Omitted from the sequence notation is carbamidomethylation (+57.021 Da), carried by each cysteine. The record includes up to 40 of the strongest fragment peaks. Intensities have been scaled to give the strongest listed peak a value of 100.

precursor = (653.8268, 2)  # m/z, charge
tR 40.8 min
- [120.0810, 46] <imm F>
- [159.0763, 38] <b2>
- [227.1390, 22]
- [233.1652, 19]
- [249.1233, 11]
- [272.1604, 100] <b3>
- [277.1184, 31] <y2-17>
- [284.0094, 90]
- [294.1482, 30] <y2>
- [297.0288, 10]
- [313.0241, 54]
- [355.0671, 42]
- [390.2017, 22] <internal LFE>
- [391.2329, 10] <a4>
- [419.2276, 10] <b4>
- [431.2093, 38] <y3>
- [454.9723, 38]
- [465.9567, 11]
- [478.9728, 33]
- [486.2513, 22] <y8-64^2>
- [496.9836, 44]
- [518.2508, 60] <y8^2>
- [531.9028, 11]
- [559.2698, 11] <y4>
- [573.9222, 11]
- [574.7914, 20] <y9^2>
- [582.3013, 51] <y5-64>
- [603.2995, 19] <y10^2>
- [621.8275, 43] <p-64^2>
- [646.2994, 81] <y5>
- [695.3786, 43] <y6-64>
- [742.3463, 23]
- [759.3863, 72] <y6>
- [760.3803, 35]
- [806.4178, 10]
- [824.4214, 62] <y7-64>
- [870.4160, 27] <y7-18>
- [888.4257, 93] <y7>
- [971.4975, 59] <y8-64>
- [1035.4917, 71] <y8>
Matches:
#1 TGLFELSQHM[+15.9949]K (confidence 0.99)
Modifications: oxidation on M10
Intensity explained: 70%
Cleavages seen: 9 of 10
Protein: Trafficking protein particle complex subunit 14 (TRAPPC14, Q8WVR3)
Measured neutral mass: 1305.639 Da

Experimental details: Sample species: Homo sapiens. Enzymatic digestion was performed using trypsin. The experiment used HCD for fragmentation.